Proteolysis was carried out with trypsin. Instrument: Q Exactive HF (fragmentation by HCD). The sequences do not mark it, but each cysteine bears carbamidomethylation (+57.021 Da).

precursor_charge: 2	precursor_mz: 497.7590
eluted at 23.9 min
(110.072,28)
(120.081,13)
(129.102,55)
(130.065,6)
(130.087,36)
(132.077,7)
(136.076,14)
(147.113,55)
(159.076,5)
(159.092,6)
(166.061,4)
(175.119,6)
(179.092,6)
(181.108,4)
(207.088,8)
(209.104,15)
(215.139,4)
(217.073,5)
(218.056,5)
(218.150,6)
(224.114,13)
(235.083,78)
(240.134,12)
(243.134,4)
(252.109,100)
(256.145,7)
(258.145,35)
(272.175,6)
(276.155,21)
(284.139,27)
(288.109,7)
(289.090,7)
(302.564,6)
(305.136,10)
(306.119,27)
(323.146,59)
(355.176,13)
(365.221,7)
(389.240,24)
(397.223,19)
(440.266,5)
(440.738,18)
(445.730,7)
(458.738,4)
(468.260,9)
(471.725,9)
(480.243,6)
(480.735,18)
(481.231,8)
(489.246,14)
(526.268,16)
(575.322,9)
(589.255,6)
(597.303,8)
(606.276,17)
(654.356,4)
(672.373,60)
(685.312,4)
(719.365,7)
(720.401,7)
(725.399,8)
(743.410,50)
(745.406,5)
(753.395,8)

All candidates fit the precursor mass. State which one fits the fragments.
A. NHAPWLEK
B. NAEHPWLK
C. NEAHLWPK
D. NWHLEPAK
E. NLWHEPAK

The answer is A.

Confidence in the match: almost certain, 99%
Matched peaks:
- 147.11: y1
- 276.16: y2
- 389.24: y3
- 575.32: y4
- 672.37: y5
- 743.41: y6
- 440.74: y7++
- 252.11: b2
- 323.15: b3
- 606.28: b5
- 719.37: b6
- 129.10: y1-H2O
- 130.09: y1-NH3
- 258.15: y2-H2O
- 654.36: y5-H2O
- 725.40: y6-H2O
- 235.08: b2-NH3
- 305.14: b3-H2O
- 306.12: b3-NH3
- 589.26: b5-NH3
- 224.11: a2
- 489.25: p-NH3++
- 181.11: int(HA-CO)
- 209.10: int(HA)
- 215.14: int(LE-CO)
- 243.13: int(LE)
- 256.15: int(PW-CO)
- 284.14: int(PW)
- 355.18: int(APW)
- 397.22: int(PWL)
- 468.26: int(APWL)
- 526.27: int(PWLE)
- 110.07: immonium H
- 159.09: immonium W